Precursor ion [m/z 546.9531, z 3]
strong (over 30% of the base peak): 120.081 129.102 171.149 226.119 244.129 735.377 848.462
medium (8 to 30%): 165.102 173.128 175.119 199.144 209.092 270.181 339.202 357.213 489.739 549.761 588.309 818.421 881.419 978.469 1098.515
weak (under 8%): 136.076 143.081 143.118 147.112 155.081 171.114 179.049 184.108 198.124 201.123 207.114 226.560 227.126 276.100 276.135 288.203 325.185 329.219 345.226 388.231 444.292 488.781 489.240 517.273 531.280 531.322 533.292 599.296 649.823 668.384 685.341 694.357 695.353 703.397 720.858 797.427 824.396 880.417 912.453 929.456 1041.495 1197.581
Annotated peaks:
175.119 → y1
288.203 → y2
345.226 → y3
444.292 → y4
531.322 → y5
668.384 → y6
797.427 → y7
912.453 → y8
1041.495 → y9
1098.515 → y10
549.761 → y10^2+
1197.581 → y11
599.296 → y11^2+
649.823 → y12^2+
685.341 → y13^2+
720.858 → y14^2+
199.144 → b2
270.181 → b3
171.149 → a2
226.119 → internal-AAT-18
244.129 → internal-AAT
357.213 → internal-SVGL
Peptide call: VVAATVGEDEHSVGLR (0.99)
Precursor mass error: +0.1 ppm | Intensity explained: 36% | Bonds covered: 14 of 15 | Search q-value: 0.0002 | Protein match: LuxR family transcriptional regulator (CBS1_07530, A0ABX5QSV3) | Location: 598-613 | Order taken from the database: none

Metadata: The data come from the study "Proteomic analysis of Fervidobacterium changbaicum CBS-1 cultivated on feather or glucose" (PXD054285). Source organism: Fervidobacterium changbaicum. Recorded for this sample: strain: CBS-1; genome: CP026721. The digest was prepared with trypsin. These spectra were measured on Orbitrap Exploris 480.